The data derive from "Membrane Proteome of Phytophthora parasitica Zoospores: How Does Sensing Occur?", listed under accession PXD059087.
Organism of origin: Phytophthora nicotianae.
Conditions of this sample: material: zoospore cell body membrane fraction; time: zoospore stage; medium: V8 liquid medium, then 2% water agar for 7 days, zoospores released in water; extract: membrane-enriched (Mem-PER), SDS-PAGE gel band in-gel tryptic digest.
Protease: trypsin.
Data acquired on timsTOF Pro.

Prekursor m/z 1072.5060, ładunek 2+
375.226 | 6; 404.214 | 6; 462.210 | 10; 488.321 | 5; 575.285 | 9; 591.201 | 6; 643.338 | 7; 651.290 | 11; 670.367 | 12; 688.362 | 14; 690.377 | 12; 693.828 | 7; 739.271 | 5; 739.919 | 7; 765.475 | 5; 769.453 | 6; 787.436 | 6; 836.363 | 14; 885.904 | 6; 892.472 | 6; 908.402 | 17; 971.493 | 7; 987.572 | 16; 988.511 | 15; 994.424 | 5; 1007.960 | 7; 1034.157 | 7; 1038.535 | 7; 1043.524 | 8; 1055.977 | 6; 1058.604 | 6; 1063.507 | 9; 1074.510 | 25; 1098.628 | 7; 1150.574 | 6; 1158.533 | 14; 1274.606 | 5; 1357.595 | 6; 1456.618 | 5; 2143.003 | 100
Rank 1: SNPYLIVEAYSAGQSC(cam)AADK (highly likely)
Modifications: carbamidomethylation on C16 | Molecular formula: C92H142N24O33S | Theoretical neutral mass: 2142.9892 Da | Error: +3.9 ppm | Bond coverage: 6 of 19 | Neutral mass: 2142.997 Da | Cleavage: one end was not made by the enzyme | Order not shown by the fragments: S1-L5, E8-Y10, S11-A12, G13-C16, A17-K20
Peaks accounted for:
ion	m/z
y4	404.21
y8	836.36
y10	994.42
y13	1357.60
y14	1456.62
b5	575.29
b6	688.36
b7	787.44
b10	1150.57
b6-H2O	670.37
prec-H2O(2+)	1063.51